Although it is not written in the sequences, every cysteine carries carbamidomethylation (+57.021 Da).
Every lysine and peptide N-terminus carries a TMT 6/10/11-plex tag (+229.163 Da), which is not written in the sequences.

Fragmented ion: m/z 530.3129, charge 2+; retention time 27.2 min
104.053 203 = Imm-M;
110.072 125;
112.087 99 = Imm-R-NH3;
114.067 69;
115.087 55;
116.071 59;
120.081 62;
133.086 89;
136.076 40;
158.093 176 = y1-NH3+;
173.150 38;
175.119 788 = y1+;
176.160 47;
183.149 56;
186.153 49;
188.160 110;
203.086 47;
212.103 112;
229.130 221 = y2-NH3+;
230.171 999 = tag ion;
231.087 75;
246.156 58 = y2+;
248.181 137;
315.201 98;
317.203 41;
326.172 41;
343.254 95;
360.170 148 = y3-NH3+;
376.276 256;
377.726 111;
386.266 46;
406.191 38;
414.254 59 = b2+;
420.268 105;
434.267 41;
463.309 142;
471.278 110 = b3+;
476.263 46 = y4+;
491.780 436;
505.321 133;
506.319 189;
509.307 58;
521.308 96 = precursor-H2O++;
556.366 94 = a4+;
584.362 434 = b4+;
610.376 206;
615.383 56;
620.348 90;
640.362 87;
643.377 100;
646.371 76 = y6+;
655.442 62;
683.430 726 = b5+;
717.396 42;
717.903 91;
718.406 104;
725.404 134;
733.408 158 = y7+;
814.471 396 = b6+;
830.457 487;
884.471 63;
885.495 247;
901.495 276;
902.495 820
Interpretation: PSGLVMAR, probability 99%
PTMs: only the fixed ones | Monoisotopic mass: 1058.6109 Da | Cleavages seen: 7 of 7 | From protein: Dual specificity mitogen-activated protein kinase kinase 1 (Map2k1, P31938) | Position in protein: 89-96

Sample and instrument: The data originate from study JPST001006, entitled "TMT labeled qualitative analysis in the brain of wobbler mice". Sample: Mus musculus. The study compares brain proteomes of wobbler mice, a model of amyotrophic lateral sclerosis (ALS), with wild-type littermates. Samples were TMT-labelled, pooled and fractionated at high pH; each run is one fraction of the pooled mixture. Experimental condition: material: brain; tmt mix: wobbler and wild type; fraction: 12. Cleavage enzyme: trypsin. The peptides were measured on Q Exactive.